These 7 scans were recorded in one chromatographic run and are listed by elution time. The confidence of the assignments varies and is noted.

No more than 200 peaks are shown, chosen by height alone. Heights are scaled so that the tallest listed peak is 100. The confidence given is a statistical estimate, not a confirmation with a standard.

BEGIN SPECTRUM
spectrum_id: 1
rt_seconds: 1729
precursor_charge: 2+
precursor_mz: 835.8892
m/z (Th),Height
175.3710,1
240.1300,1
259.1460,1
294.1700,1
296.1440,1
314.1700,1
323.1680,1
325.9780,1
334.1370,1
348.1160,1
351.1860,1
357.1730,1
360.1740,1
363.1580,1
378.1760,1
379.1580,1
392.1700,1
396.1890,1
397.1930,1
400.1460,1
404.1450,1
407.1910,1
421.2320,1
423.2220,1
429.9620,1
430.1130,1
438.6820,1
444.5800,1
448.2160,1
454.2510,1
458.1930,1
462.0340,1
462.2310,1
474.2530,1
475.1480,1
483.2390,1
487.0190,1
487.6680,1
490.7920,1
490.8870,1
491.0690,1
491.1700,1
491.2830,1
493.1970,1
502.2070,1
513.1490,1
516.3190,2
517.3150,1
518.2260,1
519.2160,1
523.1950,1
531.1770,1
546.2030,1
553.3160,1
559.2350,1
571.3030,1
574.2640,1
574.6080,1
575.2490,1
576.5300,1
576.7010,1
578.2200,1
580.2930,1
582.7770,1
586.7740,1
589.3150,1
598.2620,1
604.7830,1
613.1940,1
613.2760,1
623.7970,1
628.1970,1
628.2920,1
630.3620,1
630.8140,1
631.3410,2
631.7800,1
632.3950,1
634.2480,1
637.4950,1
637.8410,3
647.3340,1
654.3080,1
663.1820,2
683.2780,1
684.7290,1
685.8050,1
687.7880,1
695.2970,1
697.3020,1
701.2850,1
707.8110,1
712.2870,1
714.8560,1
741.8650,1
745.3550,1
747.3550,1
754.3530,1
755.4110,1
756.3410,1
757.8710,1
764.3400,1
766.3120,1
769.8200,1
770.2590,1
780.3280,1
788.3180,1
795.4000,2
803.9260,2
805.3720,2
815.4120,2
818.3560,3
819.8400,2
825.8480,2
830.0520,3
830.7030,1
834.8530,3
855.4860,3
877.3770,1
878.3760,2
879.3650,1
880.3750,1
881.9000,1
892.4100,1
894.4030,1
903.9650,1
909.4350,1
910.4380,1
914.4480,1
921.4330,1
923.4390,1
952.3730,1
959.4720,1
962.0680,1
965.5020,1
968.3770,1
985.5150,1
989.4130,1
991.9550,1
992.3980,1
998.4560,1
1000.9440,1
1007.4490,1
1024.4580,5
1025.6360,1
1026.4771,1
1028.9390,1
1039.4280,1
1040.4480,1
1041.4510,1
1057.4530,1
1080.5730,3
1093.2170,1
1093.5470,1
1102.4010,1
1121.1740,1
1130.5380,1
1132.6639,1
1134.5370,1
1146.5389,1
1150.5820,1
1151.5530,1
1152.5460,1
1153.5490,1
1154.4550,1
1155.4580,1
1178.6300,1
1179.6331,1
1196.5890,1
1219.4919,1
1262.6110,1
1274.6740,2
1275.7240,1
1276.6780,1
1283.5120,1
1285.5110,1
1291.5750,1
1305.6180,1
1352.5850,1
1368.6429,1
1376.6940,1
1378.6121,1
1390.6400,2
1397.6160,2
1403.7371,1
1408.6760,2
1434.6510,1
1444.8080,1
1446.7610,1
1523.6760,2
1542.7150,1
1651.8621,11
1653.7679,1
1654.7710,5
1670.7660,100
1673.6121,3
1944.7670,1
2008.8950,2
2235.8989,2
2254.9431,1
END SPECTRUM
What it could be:
* FDQQKN[Deamidated]DYDQLQK: uncertain
Measured neutral mass: 1669.764 Da
Ion assignments: 516.3190 -> y4; 631.3410 -> y5; 909.4350 -> y7; 1024.4580 -> y8; 1408.6760 -> y11; 1523.6760 -> y12; 519.2160 -> b4; 877.3770 -> b7; 1040.4480 -> b8; 1155.4580 -> b9; 1283.5120 -> b10; 892.4100 -> y7-17; 1007.4490 -> y8-17; 1134.5370 -> y9-18; 1262.6110 -> y10-18; 1390.6400 -> y11-18; 1378.6121 -> b11-18; 1670.7660 -> precursor; 910.4380 -> y7 isotope; 1041.4510 -> b8 isotope

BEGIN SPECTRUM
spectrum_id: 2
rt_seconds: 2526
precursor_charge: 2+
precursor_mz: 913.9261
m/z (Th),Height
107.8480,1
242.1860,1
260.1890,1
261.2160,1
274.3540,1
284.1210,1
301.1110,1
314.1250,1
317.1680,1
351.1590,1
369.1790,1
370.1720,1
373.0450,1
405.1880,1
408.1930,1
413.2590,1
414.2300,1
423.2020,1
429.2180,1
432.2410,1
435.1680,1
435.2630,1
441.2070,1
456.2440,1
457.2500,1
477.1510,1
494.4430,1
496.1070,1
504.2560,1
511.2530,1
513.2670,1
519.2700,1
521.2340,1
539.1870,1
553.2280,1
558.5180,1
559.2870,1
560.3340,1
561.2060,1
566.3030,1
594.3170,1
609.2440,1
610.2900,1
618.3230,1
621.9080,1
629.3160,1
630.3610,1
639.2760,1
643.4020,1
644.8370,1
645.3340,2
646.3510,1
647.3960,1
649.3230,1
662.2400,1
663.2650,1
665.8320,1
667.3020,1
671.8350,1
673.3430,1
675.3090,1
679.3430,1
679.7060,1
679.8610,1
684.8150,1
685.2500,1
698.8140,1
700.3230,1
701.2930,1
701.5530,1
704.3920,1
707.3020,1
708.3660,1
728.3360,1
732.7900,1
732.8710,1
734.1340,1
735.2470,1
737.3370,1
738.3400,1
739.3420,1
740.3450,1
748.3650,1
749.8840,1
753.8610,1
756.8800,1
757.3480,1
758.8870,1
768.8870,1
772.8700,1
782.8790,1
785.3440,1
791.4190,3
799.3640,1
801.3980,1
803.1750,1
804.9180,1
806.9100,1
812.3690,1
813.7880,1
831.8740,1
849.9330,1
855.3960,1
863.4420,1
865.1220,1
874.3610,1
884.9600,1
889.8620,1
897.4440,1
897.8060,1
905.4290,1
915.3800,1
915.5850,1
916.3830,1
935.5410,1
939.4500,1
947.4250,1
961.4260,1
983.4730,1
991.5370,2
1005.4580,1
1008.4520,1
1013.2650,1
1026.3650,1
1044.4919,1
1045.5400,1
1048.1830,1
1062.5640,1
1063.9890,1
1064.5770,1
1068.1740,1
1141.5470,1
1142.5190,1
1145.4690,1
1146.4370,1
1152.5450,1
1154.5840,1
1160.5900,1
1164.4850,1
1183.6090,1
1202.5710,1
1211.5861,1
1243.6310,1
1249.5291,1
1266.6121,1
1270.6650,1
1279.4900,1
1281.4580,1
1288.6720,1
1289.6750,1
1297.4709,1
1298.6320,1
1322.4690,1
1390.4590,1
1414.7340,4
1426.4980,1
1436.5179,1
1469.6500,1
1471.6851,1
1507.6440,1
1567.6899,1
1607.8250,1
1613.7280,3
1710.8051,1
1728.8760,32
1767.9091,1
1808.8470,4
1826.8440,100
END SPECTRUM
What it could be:
* GGVTGS[Phospho]PEASISGSKGDLK: probable
Modified residues: phosphorylation on S6; Measured neutral mass: 1825.838 Da
Ion assignments: 432.2410 -> y4; 560.3340 -> y5; 704.3920 -> y7; 791.4190 -> y8; 991.5370 -> y10; 1062.5640 -> y11; 1288.6720 -> y13; 644.8370 -> y13^2+; 728.3360 -> y14^2+; 1613.7280 -> y16; 539.1870 -> b6; 242.1860 -> y2-18; 414.2300 -> y4-18; 1045.5400 -> y11-17; 1270.6650 -> y13-18; 679.3430 -> y14-98^2+; 1414.7340 -> y15-98; 441.2070 -> b6-98; 667.3020 -> b8-98; 649.3230 -> b15-98^2+; 831.8740 -> b18-18^2+; 905.4290 -> precursor-17^2+; 1826.8440 -> precursor; 1289.6750 -> y13 isotope

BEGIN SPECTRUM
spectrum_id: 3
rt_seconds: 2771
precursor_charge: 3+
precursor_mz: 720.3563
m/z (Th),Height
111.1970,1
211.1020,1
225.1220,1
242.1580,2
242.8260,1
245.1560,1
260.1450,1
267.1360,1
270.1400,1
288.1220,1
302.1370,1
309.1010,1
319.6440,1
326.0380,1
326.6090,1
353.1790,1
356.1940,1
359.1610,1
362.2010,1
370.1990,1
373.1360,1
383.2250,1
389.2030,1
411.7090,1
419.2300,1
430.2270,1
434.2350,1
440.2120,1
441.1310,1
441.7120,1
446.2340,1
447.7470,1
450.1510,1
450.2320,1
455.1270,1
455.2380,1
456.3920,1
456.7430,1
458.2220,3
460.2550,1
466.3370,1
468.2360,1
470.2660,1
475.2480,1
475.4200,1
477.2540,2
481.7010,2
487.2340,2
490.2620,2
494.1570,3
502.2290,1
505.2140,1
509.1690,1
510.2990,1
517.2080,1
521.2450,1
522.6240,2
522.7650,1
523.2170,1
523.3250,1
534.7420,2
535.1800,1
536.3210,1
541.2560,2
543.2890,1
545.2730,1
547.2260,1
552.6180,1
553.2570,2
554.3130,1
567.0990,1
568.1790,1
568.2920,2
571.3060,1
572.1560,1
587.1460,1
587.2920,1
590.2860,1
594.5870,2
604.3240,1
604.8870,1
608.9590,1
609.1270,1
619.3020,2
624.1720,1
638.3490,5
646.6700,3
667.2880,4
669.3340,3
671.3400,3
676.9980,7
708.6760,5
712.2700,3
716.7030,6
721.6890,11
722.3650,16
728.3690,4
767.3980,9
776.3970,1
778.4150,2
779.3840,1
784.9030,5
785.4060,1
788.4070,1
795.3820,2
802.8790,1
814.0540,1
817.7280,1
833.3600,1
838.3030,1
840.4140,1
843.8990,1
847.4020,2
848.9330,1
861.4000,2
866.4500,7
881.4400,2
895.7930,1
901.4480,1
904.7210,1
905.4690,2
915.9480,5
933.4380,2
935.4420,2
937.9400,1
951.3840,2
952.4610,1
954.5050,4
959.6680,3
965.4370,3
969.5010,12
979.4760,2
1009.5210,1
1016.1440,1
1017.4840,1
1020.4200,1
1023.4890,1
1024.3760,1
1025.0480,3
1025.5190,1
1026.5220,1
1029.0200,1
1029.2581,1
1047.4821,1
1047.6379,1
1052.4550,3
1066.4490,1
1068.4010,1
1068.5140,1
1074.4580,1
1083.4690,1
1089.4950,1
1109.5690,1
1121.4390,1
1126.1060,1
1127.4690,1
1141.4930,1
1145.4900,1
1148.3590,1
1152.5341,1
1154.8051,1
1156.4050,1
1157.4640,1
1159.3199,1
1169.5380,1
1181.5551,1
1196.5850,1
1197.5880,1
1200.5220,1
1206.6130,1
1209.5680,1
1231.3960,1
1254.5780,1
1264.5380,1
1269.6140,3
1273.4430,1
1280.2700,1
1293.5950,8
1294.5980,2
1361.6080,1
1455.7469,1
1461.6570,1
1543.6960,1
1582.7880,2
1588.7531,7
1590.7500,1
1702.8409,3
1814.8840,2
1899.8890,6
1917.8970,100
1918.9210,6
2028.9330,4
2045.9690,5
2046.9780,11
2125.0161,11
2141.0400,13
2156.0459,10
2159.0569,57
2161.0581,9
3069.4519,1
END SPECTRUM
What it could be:
* LQSELKTM[Dioxidation]QDSVEDFKTK: probable
Modified residues: dioxidation on M8; Measured neutral mass: 2158.047 Da
Ion assignments: 523.3250 -> y4; 638.3490 -> y5; 767.3980 -> y6; 866.4500 -> y7; 477.2540 -> y8^2+; 1068.5140 -> y9; 1196.5850 -> y10; 1588.7531 -> y13; 915.9480 -> y15^2+; 1917.8970 -> y16; 2045.9690 -> y17; 1023.4890 -> y17^2+; 458.2220 -> b4; 571.3060 -> b5; 1293.5950 -> b11; 468.2360 -> y8-18^2+; 590.2860 -> y10-17^2+; 1899.8890 -> y16-18; 2028.9330 -> y17-17; 225.1220 -> b2-17; 440.2120 -> b4-18; 430.2270 -> a4; 2159.0569 -> precursor; 494.1570 -> internal M[Dioxidation]QDS; 1197.5880 -> y10 isotope; 1294.5980 -> b11 isotope; 2046.9780 -> y17 isotope

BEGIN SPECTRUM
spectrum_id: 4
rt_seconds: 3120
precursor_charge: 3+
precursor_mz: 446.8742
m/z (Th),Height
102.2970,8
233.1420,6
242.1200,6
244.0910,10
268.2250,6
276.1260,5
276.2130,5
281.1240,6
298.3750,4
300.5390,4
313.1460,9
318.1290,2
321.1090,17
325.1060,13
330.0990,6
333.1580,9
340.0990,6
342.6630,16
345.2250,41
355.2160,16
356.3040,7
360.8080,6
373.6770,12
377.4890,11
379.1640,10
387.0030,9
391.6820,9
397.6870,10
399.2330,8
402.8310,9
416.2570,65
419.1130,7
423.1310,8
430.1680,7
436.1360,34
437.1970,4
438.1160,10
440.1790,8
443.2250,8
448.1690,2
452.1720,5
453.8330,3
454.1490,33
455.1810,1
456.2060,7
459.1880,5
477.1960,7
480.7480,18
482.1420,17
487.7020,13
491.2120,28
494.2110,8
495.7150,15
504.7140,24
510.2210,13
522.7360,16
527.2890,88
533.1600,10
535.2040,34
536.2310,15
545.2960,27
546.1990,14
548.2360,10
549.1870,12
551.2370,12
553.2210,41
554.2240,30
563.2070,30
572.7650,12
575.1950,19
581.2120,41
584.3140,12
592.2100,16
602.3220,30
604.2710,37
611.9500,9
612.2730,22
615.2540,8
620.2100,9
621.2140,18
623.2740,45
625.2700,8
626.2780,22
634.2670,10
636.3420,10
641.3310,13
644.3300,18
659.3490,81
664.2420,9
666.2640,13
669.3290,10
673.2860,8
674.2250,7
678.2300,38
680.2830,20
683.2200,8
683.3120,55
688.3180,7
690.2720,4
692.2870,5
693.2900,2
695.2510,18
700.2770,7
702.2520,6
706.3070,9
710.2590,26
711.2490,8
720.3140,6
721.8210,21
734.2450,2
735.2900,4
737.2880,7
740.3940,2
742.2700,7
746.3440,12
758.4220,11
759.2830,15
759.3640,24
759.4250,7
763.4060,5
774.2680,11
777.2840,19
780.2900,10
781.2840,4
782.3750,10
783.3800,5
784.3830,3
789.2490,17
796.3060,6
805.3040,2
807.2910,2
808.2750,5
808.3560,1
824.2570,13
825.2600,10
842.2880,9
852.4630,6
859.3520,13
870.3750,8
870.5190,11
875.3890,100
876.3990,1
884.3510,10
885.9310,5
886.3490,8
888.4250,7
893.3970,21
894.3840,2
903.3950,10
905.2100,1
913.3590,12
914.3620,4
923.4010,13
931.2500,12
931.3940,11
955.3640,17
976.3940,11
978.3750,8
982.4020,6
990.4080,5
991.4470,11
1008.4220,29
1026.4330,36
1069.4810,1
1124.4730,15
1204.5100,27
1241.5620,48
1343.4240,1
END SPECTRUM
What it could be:
* VNVDEVGGEALGR plus an aluminium ion in place of three protons (+23.958 Da), site not determined: probable
Measured neutral mass: 1337.601 Da
Ion assignments: 345.2250 -> y3; 416.2570 -> y4; 545.2960 -> y5; 602.3220 -> y6; 659.3490 -> y7; 758.4220 -> y8; 456.2060 -> y9^2+; 1026.4330 -> y10; 581.2120 -> b5; 680.2830 -> b6; 737.2880 -> b7; 399.2330 -> y4-17; 527.2890 -> y5-18; 584.3140 -> y6-18; 641.3310 -> y7-18; 740.3940 -> y8-18; 893.3970 -> y9-18; 894.3840 -> y9-17; 1008.4220 -> y10-18; 504.7140 -> y10-18^2+; 563.2070 -> b5-18; 777.2840 -> b8-17; 976.3940 -> b10-18; 553.2210 -> a5; 244.0910 -> internal GGE; 482.1420 -> internal NVDE[Cation:Al]; 554.2240 -> a5 isotope; 759.4250 -> y8 isotope

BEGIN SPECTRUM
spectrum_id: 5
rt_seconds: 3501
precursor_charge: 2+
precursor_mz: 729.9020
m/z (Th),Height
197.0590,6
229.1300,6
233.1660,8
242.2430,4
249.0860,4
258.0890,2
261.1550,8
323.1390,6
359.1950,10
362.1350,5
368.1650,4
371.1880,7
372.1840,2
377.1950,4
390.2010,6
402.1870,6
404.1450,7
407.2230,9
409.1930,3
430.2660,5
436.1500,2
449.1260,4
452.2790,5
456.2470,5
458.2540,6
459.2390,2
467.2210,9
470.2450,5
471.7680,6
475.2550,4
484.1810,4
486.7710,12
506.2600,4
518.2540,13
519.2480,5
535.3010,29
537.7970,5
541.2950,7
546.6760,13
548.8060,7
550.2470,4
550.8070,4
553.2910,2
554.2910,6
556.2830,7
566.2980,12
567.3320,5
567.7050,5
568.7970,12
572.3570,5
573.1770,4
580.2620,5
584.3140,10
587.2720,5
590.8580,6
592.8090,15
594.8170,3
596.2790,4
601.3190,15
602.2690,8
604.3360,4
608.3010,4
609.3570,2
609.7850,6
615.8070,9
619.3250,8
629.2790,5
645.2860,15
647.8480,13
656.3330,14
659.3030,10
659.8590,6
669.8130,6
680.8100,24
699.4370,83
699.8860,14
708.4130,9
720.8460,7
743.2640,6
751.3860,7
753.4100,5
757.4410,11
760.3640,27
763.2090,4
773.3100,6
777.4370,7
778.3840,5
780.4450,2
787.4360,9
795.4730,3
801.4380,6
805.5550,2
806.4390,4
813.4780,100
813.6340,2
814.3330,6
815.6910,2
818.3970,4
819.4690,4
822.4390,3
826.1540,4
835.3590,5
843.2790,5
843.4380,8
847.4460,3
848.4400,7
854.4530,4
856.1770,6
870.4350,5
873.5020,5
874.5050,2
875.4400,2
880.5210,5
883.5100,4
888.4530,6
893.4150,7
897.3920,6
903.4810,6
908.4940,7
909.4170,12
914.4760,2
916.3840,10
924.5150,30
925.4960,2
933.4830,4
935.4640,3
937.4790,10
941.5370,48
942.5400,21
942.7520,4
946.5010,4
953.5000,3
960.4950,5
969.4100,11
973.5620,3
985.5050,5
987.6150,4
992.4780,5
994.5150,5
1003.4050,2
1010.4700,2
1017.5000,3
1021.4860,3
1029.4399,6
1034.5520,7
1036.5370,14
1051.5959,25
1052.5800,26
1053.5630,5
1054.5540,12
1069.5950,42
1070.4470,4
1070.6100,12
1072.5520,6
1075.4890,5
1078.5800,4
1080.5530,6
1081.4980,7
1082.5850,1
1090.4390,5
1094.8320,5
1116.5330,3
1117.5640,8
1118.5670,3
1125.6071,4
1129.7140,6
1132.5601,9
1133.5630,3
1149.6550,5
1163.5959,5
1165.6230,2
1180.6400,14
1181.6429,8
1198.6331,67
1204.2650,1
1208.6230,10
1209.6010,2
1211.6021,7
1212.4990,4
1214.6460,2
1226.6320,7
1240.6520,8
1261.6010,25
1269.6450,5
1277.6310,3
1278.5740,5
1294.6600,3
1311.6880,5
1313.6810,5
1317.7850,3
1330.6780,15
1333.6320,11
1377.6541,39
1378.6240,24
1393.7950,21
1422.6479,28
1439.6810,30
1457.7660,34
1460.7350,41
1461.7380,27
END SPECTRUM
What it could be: none found
Measured neutral mass: 1457.789 Da

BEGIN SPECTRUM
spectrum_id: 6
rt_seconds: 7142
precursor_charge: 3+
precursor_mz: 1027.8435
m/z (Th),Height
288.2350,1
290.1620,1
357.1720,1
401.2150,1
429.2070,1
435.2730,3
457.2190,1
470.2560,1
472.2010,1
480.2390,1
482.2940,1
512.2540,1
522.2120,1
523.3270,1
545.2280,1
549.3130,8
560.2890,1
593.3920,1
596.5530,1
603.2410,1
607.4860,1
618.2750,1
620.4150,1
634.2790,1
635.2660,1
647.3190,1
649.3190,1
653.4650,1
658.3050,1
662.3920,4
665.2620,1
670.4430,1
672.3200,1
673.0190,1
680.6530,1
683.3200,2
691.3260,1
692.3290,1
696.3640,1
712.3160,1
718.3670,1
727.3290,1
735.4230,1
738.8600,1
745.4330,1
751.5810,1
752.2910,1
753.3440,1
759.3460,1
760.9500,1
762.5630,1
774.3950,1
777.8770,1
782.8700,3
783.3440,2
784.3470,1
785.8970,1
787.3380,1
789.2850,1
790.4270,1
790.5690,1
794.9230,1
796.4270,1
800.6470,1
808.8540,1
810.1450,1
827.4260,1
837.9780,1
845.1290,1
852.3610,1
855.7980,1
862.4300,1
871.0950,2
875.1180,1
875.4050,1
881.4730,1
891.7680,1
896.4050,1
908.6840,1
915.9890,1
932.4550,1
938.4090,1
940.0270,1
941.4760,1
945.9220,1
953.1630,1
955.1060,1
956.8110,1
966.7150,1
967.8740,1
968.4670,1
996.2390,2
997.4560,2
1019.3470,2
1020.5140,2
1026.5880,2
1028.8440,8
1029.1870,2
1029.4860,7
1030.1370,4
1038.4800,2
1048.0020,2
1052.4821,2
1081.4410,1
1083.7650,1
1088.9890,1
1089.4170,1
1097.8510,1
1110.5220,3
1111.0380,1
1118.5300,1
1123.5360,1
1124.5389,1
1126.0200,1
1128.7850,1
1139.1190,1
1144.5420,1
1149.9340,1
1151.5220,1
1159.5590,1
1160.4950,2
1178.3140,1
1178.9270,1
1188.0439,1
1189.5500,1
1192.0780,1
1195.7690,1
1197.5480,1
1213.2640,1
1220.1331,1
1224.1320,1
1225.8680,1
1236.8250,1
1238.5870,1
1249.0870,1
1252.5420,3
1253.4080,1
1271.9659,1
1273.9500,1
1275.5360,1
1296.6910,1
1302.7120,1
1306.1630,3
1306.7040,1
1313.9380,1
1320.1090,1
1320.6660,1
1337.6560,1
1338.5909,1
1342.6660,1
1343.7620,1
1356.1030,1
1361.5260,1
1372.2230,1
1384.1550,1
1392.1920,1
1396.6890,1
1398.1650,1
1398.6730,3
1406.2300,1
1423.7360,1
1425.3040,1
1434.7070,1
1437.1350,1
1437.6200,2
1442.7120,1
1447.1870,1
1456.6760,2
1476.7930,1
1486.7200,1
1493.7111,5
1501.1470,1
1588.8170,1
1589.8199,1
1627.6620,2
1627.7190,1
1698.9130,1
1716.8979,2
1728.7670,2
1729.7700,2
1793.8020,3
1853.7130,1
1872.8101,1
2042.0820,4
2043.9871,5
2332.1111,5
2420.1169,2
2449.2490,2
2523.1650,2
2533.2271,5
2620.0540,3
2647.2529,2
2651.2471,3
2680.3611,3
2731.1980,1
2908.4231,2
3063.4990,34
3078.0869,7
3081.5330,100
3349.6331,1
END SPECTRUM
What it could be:
* DVDAAYM[Oxidation]NKVELQAKAD[Dehydrated]TLTDEINFLR: outside chance
* DVDAAYM[Oxidation]NKVELQAKADT[Dehydrated]LTDEINFLR: outside chance
* DVDAAYM[Oxidation]NKVELQAKADTLT[Dehydrated]DEINFLR: outside chance
* DVDAAYM[Oxidation]NKVELQAKADTLTD[Dehydrated]EINFLR: outside chance
The site of the modification is ambiguous.
Measured neutral mass: 3080.509 Da
Ion assignments for the leading candidate: 435.2730 -> y3; 549.3130 -> y4; 662.3920 -> y5; 1588.8170 -> y14; 794.9230 -> y14^2+; 1716.8979 -> y15; 1224.1320 -> y21^2+; 472.2010 -> b5; 635.2660 -> b6; 1252.5420 -> b11; 683.3200 -> b12^2+; 1493.7111 -> b13; 782.8700 -> b14^2+; 2420.1169 -> b22; 2533.2271 -> b23; 2647.2529 -> b24; 618.2750 -> b11-17^2+; 1029.4860 -> b19-17^2+; 3081.5330 -> precursor; 1589.8199 -> y14 isotope

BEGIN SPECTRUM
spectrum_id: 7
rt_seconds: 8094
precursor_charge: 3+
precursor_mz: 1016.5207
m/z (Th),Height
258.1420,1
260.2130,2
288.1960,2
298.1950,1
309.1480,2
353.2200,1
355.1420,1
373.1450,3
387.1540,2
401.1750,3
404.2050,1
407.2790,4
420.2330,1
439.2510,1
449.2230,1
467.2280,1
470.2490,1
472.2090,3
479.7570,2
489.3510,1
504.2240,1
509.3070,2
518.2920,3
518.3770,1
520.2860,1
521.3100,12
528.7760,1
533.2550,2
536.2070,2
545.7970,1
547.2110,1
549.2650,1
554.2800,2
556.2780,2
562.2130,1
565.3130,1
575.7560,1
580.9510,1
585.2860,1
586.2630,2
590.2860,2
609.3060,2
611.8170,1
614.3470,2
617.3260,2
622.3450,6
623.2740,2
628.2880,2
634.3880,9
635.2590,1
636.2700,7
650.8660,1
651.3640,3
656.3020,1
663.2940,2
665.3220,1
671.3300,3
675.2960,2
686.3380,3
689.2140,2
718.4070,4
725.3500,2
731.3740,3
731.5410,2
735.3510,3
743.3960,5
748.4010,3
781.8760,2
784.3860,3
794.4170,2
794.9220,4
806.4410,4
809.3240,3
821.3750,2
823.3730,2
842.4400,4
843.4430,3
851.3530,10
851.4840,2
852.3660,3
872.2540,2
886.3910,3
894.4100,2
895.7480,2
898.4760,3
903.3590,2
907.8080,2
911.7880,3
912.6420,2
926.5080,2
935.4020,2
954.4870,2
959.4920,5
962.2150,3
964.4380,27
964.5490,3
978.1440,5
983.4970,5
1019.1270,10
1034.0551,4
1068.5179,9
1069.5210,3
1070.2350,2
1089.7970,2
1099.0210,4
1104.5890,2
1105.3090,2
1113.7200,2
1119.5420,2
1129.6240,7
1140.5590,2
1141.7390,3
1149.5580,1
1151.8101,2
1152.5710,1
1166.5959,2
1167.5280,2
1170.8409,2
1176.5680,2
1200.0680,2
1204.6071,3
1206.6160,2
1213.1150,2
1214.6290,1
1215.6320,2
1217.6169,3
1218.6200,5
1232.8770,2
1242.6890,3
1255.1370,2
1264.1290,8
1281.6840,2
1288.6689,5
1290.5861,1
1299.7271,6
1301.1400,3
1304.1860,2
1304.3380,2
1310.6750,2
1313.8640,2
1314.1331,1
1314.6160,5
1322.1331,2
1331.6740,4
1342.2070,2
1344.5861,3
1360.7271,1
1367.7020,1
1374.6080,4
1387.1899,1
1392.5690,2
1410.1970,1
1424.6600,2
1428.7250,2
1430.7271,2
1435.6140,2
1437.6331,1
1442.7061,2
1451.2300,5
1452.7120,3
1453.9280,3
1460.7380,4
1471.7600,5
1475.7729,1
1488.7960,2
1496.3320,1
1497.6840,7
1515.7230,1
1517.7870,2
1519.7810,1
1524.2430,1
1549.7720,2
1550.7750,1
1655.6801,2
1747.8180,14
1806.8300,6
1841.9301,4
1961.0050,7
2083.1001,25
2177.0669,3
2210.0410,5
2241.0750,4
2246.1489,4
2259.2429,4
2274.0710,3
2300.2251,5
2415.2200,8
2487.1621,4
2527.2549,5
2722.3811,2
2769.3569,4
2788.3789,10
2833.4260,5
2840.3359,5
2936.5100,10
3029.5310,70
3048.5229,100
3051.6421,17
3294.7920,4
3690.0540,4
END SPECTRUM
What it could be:
* DVDAAYLNKVELEAKVDSLND[Dehydrated]EINFLK: outside chance
* DVDAAYLNKVELEAKVDSLNDE[Dehydrated]INFLK: outside chance
The site of the modification is ambiguous.
Measured neutral mass: 3046.540 Da
Ion assignments for the leading candidate: 521.3100 -> y4; 634.3880 -> y5; 794.4170 -> y14^2+; 2300.2251 -> y20; 1288.6689 -> y22^2+; 2833.4260 -> y25; 401.1750 -> b4; 472.2090 -> b5; 635.2590 -> b6; 1218.6200 -> b11; 1331.6740 -> b12; 1460.7380 -> b13; 1961.0050 -> b18; 2527.2549 -> b23; 1264.1290 -> b23^2+; 2788.3789 -> b25; 1451.2300 -> b26^2+; 842.4400 -> y7-18; 686.3380 -> y12-17^2+; 1442.7061 -> b13-18; 1255.1370 -> b23-18^2+; 843.4430 -> y7-18 isotope

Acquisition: Material from Homo sapiens was analysed. Enzyme used for proteolysis: trypsin. The spectra were recorded on timsTOF Pro 2.